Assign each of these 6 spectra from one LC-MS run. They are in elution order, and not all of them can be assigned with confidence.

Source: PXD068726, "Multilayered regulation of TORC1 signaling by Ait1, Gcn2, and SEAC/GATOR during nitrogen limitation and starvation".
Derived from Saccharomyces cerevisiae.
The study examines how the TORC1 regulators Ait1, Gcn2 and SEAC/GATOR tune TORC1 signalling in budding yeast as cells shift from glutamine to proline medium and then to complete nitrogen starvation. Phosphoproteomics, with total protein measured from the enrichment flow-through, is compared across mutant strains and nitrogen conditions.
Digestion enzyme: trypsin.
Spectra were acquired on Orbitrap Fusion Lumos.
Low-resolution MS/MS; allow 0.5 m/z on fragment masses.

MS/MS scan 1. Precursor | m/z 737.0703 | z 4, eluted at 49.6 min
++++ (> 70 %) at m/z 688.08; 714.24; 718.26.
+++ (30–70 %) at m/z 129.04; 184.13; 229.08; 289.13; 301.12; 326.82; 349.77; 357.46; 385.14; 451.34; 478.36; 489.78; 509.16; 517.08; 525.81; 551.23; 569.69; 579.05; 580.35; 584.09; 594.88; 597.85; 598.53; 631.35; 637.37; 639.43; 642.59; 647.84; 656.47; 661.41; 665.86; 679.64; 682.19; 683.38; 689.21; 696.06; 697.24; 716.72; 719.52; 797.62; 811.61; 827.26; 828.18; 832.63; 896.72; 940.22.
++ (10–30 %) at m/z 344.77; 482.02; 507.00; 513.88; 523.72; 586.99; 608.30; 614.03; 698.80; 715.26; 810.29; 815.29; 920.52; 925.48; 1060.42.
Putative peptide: YHQNNGIINNDGSNNNDNNNSNNNNR at M+1
Posterior probability: 90%
Assigned peaks: 289.13 y2+; 301.12 b2+; 385.14 y3-H2O+; 517.08 y4+; 631.35 y5+; 714.24 b6+ or b13++; 718.26 y6+; 810.29 b7-NH3+; 815.29 y7-NH3+; 827.26 b7+; 1060.42 y9+

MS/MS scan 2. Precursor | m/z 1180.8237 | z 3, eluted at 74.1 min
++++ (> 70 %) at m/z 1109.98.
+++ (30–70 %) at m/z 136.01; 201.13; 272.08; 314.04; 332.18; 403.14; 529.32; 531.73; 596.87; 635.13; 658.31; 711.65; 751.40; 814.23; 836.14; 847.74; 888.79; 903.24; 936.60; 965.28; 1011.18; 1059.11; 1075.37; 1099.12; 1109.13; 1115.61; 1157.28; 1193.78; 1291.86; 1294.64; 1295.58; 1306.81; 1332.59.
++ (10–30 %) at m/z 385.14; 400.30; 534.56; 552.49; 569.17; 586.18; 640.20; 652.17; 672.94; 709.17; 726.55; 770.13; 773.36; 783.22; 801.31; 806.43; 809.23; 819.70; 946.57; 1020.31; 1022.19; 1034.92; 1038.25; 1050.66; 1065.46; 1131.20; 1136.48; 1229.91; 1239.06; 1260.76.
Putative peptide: EAMAIS(+79.97)EHNVKDDS(+79.97)DLSDKDNEYDEEKPR at M+1
Posterior probability: 55%
Could also be: EAMAISEHNVKDDS(+79.97)DLS(+79.97)DKDNEYDEEKPR at M+1 (20%); EAMAIS(+79.97)EHNVKDDSDLS(+79.97)DKDNEYDEEKPR at M+1 (20%)
Assigned peaks, taking the likeliest candidate: 136.01 imm Y; 201.13 b2+; 272.08 y2+; 332.18 b3+; 385.14 b4-H2O+; 400.30 y3+; 403.14 b4+; 529.32 y4+; 569.17 b15-H3PO4+++; 596.87 b11-H3PO4++; 658.31 y5+; 773.36 y6+; 936.60 y7+; 1050.66 b18-H2O++; 1065.46 y8+; 1239.06 y20++; 1294.64 y10+

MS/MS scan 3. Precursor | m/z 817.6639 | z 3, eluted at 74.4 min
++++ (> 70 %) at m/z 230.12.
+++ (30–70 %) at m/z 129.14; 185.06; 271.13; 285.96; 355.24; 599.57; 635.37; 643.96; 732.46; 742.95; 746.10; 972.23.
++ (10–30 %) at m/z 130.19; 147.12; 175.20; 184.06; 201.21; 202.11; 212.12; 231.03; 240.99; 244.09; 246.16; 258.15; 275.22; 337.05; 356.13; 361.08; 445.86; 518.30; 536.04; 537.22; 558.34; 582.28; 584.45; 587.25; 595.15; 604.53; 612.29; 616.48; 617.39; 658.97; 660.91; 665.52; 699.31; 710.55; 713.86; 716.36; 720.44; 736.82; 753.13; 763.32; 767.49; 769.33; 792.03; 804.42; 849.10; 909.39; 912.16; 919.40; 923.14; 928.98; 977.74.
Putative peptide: DNVGNSS(+79.97)DTEDM(+15.99)DEIDVQDKK at M+1
Posterior probability: 40%
Could also be: DNVGNS(+79.97)SDTEDM(+15.99)DEIDVQDKK at M+1 (30%); DNVGNSSDT(+79.97)EDM(+15.99)DEIDVQDKK at M+1 (15%); something else (15%)
Assigned peaks, taking the likeliest candidate: 129.14 y1-H2O+; 147.12 y1+; 202.11 a2+; 212.12 b2-H2O+; 230.12 b2+; 258.15 y2-NH3+; 275.22 y2+; 518.30 y4+; 587.25 b6+; 732.46 y6+; 849.10 y14++

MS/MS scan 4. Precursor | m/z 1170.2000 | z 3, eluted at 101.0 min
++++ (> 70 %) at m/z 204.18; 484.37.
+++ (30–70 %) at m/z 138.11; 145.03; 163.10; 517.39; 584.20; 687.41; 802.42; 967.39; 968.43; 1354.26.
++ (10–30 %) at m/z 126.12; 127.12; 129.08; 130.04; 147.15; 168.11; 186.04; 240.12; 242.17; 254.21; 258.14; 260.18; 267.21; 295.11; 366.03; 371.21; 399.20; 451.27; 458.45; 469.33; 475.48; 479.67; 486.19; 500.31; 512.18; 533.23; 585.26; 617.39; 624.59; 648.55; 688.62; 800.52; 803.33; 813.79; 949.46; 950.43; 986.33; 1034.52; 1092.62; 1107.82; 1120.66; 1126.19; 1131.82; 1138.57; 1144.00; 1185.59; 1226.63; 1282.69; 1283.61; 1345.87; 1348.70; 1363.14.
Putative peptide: RPSQDGRS(+79.97)TPVLYNC(+57.02)ENEYSC(+57.02)IN(+0.98)GIQELK
Posterior probability: 85%
Could also be: something else (15%)
Assigned peaks: 129.08 a1+ or y1-H2O+; 147.15 y1+; 242.17 y2-H2O+; 254.21 b2+; 260.18 y2+; 371.21 y3-H2O+; 399.20 b7++; 451.27 b4-H2O+; 458.45 y8++; 469.33 b4+; 484.37 b9-H3PO4++; 500.31 y4-NH3+; 517.39 y4+; 533.23 b9++ or b10-H3PO4++; 584.20 b5+; 585.26 b5+ iso1; 687.41 y6+; 802.42 y7+; 803.33 y7+ iso1; 967.39 b9-H3PO4+; 968.43 b9-H3PO4+ iso1; 986.33 y16++; 1092.62 b18++; 1354.26 b22++

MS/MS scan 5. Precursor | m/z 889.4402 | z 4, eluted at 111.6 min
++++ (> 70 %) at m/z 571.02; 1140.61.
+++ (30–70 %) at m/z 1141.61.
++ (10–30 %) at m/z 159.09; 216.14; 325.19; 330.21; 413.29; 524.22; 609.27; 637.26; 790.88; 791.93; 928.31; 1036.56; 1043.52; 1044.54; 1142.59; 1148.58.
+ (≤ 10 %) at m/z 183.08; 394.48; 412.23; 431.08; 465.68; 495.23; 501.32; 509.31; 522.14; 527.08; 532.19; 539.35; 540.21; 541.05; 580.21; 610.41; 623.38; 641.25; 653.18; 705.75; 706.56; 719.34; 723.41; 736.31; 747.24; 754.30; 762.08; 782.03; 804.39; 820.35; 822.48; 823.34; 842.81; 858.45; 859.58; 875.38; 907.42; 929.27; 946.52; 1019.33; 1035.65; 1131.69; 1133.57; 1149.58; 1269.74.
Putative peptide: NSQIS(+79.97)PPNSQIPINSQTLSQAQPPAQSQTQQR at M+1
Posterior probability: 70%
Could also be: NSQISPPNSQIPINS(+79.97)QTLSQAQPPAQSQTQQR at M+1 (5%); something else (25%)
Assigned peaks, taking the likeliest candidate: 216.14 y3++; 330.21 b3+; 413.29 y3-H2O+; 532.19 y4+; 571.02 y10++; 609.27 b6-H3PO4+; 610.41 b6-H3PO4+ iso1; 804.39 b7+; 820.35 b8-H3PO4+; 858.45 y7-NH3+; 875.38 y7+; 907.42 b9-H3PO4+; 946.52 y8+; 1043.52 y9+; 1044.54 y9+ iso1; 1133.57 b10+; 1140.61 y10+; 1141.61 y10+ iso1; 1148.58 b11-H3PO4+; 1149.58 b11-H3PO4+ iso1

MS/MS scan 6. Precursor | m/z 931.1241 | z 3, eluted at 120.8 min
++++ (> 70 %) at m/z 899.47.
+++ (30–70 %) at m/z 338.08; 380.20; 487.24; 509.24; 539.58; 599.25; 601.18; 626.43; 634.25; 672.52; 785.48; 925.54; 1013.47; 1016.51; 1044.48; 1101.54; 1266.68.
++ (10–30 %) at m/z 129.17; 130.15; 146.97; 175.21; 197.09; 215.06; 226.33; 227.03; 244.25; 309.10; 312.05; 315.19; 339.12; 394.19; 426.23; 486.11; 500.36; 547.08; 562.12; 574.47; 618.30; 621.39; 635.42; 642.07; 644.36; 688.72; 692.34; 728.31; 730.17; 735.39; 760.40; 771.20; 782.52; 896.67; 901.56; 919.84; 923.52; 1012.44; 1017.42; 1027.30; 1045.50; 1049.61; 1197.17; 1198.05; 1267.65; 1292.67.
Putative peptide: RC(+57.02)QDEANGIGPALTS(+79.97)QINIANLQAR at M+1
Posterior probability: 60%
Could also be: RC(+57.02)QDEANGIGPALT(+79.97)SQINIANLQAR at M+1 (40%)
Assigned peaks, taking the likeliest candidate: 129.17 a1+; 175.21 y1+; 244.25 y4++; 487.24 y4+; 601.18 y5+; 626.43 b12-H2O++; 672.52 y6+; 760.40 b6+; 785.48 y7+; 899.47 y8+; 1012.44 y9+; 1016.51 y19++; 1044.48 b9+; 1045.50 b9+ iso1; 1101.54 b10+